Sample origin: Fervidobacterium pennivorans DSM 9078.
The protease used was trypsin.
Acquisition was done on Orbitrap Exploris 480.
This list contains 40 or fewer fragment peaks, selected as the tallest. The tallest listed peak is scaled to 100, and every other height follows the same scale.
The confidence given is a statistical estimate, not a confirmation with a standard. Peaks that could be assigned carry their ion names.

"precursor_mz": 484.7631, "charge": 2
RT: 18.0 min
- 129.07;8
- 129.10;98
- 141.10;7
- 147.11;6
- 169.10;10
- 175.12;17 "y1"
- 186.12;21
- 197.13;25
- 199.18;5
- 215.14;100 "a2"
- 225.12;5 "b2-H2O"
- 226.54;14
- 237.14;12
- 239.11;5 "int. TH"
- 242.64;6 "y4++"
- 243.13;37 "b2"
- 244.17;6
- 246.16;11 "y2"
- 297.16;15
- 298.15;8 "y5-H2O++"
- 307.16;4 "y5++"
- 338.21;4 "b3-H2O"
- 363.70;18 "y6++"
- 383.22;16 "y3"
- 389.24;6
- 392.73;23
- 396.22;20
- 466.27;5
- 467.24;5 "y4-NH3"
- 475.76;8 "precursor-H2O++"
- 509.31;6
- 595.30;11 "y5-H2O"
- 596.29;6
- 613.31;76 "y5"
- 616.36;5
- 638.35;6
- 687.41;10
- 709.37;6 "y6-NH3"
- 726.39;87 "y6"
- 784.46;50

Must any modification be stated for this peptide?
Negative.

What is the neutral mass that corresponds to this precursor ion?
967.512 Da; that is (m/z − 1.00728) times 2.

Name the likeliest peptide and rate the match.
  EIIETHAR (prob. 99%)

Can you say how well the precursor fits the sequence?
The error is +3.0 ppm relative to the theoretical m/z of 484.7616.

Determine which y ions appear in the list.
y1, y2, y3, y4, y5 and y6.

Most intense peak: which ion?
The peak at m/z 215.14 is the ion a2, which here means the first 2 residues (EI), charge 1+, minus CO.